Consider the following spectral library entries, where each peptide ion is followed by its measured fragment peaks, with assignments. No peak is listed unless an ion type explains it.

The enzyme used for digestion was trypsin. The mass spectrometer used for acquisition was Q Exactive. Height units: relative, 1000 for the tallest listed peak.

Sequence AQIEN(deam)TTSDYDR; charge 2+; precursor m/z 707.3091
200.103  1000 = b(2),
175.119  576 = y(1),
1214.515  562 = y(10),
1101.431  471 = y(9),
972.392  409 = y(8),
857.363  405 = y(7),
183.077  313 = b(2)-NH3,
136.076  285 = Y immonium,
453.209  249 = y(3),
655.268  186 = y(5),
756.317  124 = y(6),
243.134  78 = int(IE),
1083.424  47 = y(9)-H2O,
215.139  22 = int(IE-CO)
Chance of being right: 99%

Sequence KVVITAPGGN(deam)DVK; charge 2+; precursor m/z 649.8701
687.330  1000 = y(7),
859.414  516 = y(9),
1071.569  360 = y(11),
442.156  342 = int(PGGN(deam)D),
972.502  320 = y(10),
147.113  306 = y(1),
758.365  258 = y(8),
130.086  183 = y(1)-NH3,
228.170  145 = b(2),
246.181  125 = y(2),
327.239  100 = b(3),
309.228  73 = b(3)-H2O,
210.160  30 = b(2)-H2O,
1053.549  25 = b(11)
Chance of being right: 90%